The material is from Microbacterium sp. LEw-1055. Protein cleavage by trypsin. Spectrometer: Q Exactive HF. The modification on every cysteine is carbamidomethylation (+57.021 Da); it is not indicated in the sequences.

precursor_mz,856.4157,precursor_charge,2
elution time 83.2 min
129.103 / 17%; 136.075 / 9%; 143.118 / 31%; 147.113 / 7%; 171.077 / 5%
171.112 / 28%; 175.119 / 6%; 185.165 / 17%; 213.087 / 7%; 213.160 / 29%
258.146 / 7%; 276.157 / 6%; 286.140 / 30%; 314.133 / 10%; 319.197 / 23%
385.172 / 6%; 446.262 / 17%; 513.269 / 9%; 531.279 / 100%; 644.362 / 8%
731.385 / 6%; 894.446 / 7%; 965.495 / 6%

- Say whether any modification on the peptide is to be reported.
  No, there is none to report.

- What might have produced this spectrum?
  1. GIDMTQTAYGLDGLEK (confidence 0.99)

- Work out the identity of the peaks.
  {"129.103": "y1-H2O", "136.075": "Y immonium", "143.118": "a2", "147.113": "y1", "171.112": "b2", "258.146": "a3", "276.157": "y2", "286.140": "b3", "446.262": "y4", "731.385": "y7", "965.495": "y9"}